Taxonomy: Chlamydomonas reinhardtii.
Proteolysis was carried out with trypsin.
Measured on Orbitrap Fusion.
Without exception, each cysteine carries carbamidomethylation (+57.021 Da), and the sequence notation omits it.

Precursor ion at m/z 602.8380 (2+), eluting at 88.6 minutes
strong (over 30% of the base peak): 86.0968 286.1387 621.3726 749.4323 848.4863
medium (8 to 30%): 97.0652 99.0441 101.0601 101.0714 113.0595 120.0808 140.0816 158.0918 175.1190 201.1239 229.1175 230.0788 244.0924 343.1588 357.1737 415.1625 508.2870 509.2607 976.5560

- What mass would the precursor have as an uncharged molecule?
  Computed: 1203.661 Da. Method: (m/z − 1.00728) × 2.

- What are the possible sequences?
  {"LDGAVQLYGLR": "very high"}

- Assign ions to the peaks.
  {"immonium L/I": 86.0968, "y6": 749.4323, "y5": 621.3726, "b3": 286.1387, "y7": 848.4863, "b2": 229.1175, "DGA internal": 244.0924, "y9": 976.5560, "b4": 357.1737, "y4": 508.2870, "a2": 201.1239, "y1": 175.1190, "immonium Q": 101.0714, "DGAV internal": 343.1588, "y1-NH3": 158.0918}